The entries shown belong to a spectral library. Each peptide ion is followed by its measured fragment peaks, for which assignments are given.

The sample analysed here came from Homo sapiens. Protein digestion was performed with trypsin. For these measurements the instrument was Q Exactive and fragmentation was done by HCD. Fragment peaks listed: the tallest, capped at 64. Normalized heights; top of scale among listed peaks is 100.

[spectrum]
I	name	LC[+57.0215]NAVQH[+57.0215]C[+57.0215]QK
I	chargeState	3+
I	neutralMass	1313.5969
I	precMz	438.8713
M/Z	relative abundance	Annotation
101.071	21	Imm-Q
110.071	23	Imm-H
116.016	12
120.080	41
127.086	11
129.102	95	y1-H2O
130.086	29	y1-NH3
131.117	86
133.043	52	Imm-C(cam)
136.075	14
141.065	15
143.117	16
146.060	18
147.112	34	y1
155.118	11
156.076	22
157.075	12
157.133	100
158.092	42
166.085	17
167.092	44
173.128	14
175.119	17
184.070	11
185.128	22
186.087	38
187.144	10
193.097	73
201.123	16
203.081	69
219.076	10
230.059	21
240.133	18
246.127	18	a2
257.095	13
258.053	11
258.144	12	y2-NH3
262.150	16
274.123	24	b2
275.080	41
285.154	16	int NAV
292.129	31
302.099	21
306.125	11
306.181	70
346.117	46	int C[+57.0215]NA
355.115	10
400.164	12
421.146	11
428.707	12	y6++
435.200	31	y3
464.228	11	y7++
504.267	11
521.246	20	y8++
601.263	23	y9++
629.280	33	y4
676.322	10
689.321	11
690.323	41
739.327	15
740.316	23	y5-NH3
757.337	20	y5
856.408	21	y6
927.447	17	y7
Conf.: probable

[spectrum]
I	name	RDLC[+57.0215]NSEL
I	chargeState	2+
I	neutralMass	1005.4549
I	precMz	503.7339
M/Z	relative abundance	Annotation
102.055	57	Imm-E
112.087	4	Imm-R-NH3
116.016	15
120.081	4
123.117	8
129.102	13
130.050	9
132.102	100	y1
133.043	12	Imm-C(cam)
139.050	7
143.118	6
147.113	5
156.077	5
157.061	5
157.108	3
167.056	7
171.077	5
184.072	14	int NS-H2O
189.087	11	int SE-CO
197.128	24
199.071	36	int SE-H2O
202.082	6	int NS
217.082	23	int SE
220.082	4
230.150	7
243.133	57	y2-H2O
251.068	4
255.110	4	b2-NH3
260.112	76
261.146	5	y2
272.135	21	b2
273.129	4	b4++
275.081	5	int C[+57.0215]N
284.645	7
299.061	20
312.155	5
350.664	5
356.147	3
357.222	7	a3
364.660	34	b6-H2O++
373.665	18	b6++
385.219	38	b3
402.245	13
415.680	6
424.138	15
429.181	3	b7-H2O++
429.674	10	b7-NH3++
454.242	14
486.215	5
517.255	9	a4
545.249	42	b4
562.280	4
631.296	15	a5
642.264	4	b5-NH3
659.292	63	b5
701.311	5
718.329	31	a6
728.315	37	b6-H2O
746.322	43	b6
751.350	8
830.345	9
847.371	31	a7
858.345	13	b7-NH3
875.366	62	b7
Conf.: confident